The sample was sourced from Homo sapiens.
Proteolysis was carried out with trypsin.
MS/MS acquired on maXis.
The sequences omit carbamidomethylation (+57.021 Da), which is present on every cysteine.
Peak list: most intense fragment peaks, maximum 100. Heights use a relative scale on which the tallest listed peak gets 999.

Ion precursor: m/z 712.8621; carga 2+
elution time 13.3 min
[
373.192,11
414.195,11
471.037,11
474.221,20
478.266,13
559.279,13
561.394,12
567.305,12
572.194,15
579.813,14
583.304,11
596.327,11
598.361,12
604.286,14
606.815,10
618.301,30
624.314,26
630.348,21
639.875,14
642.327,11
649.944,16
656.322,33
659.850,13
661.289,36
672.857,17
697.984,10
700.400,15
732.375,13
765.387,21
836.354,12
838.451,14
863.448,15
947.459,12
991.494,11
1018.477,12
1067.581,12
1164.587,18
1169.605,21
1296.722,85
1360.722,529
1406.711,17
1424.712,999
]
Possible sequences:
1. IM[Oxidation]GDKVASEALM[Oxidation]K (90%)
Mods: oxidation on M2 and oxidation on M12 | Molecular formula: C59H105N15O21S2 | Monoisotopic mass: 1423.7051 Da | Error: +3.2 ppm | Explained intensity: 52% | Cleavages seen: 5 of 12 | Source protein: Periostin (POSTN, Q15063) | Species: Homo sapiens | Residues the ladder does not order: G3-V6, A7-E9, L11-K13
Fragment annotation: 478.27 (y4), 765.39 (y7), 1164.59 (y11), 656.32 (y12++), 947.46 (b9), 474.22 (b9++), 1018.48 (b10), 624.31 (y12-CH4SO++), 642.33 (b6-H2O), 1424.71 (p)